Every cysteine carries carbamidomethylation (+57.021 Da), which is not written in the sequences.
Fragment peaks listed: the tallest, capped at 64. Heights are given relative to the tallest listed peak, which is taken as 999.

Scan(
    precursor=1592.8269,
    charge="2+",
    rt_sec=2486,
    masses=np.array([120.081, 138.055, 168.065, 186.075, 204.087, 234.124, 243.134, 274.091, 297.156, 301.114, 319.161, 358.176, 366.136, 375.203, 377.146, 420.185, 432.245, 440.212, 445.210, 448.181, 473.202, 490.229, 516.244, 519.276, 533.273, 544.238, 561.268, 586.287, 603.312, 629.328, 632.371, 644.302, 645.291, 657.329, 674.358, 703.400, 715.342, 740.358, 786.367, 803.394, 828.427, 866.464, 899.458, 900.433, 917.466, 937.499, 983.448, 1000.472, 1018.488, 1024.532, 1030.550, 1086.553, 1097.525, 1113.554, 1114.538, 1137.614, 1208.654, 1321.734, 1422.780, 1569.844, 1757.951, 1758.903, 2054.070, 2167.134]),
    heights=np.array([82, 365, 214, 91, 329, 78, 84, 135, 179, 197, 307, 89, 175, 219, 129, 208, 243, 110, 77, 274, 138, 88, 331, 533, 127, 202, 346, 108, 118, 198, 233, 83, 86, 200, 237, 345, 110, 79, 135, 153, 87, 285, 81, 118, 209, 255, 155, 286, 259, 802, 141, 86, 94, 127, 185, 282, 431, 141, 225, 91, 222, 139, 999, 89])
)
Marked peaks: 319.161: y3 +GDK, 432.245: y4 +L, 519.276: y5 +S, 632.371: y6 +L, 703.400: y7 +A, 866.464: y8 +Y, 937.499: y9 +A, 1024.532: y10 +S, 1137.614: y11 +I, 1208.654: y12 +A, 1321.734: y13 +L, 1422.780: y14 +T, 1569.844: y15 +F, 1757.951: y17 +ST, 2054.070: y20 +PAQ, 2167.134: y21 +L, 301.114: b3 +ADN, 448.181: b4 +F, 561.268: b5 +L, 674.358: b6 +L, 803.394: b7 +E, 1018.488: b9 +NT, 544.238: b5-NH3, 657.329: b6-NH3, 786.367: b7-NH3, 1000.472: b9-H2O, 1113.554: b10-H2O, 1114.538: b10-NH3, 420.185: a4, 533.273: a5, 243.134: int(LE), 297.156: int(PAQ), 375.203: int(NFL), 377.146: int(DNF), 490.229: int(DNFL), 120.081: immonium F
First choice: ADNFLLENTLPAQSTFTLAISAYALSLGDK (0.99)
PTMs: none
Chemical formula: C144H226N34O47
Theoretical neutral mass: 3183.6340 Da
Error: +1.7 ppm
Explained intensity: 70%
Cleavages seen: 21 of 29
Organism: Homo sapiens
Residues the ladder does not order: A1-N3, N8-T9, P11-Q13, S14-T15, G28-K30

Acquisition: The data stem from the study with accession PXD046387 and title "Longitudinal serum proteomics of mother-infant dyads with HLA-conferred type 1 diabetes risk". The origin of the sample is Homo sapiens. Recorded for this sample: material: cord blood serum; clinical group: HLA-conferred type 1 diabetes risk; time: birth. Proteins were digested with trypsin. The spectra come from Q Exactive HF, and fragmentation was by HCD.